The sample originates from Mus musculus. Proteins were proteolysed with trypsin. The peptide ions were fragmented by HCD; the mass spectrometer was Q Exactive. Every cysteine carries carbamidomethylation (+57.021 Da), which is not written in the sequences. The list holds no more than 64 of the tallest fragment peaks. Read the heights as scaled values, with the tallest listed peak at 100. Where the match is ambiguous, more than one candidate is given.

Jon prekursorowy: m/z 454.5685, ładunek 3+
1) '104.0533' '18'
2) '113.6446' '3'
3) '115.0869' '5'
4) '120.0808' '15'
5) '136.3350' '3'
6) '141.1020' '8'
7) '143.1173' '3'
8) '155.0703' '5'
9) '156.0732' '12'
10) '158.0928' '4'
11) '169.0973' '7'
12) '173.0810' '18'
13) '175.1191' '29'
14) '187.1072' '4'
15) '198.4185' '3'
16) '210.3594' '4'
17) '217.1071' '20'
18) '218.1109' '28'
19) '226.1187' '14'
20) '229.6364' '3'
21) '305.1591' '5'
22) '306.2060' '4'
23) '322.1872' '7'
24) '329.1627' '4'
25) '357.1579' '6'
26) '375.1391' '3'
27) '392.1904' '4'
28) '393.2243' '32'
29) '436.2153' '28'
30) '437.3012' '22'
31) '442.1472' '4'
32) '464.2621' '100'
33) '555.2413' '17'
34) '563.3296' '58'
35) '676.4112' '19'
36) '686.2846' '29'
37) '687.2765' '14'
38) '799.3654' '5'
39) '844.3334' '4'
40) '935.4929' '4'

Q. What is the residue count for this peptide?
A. Its length is 13 residues.

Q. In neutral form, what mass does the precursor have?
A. A neutral mass of 1360.684 Da follows from (m/z − 1.00728) × 3.

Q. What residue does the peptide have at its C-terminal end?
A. R (arginine).

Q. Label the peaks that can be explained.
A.
104.0533: Imm-M
120.0808: Imm-F
141.1020: int. PA-28
158.0928: y1-17
169.0973: int. PA
175.1191: y1
187.1072: a2
226.1187: int. PAG
305.1591: y2-17
322.1872: y2
357.1579: int. PAGM
393.2243: y3
464.2621: y4
555.2413: b6
563.3296: y5
676.4112: y6
686.2846: b7
799.3654: b8

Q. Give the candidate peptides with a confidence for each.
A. VDDPAGMLVAAFR 99%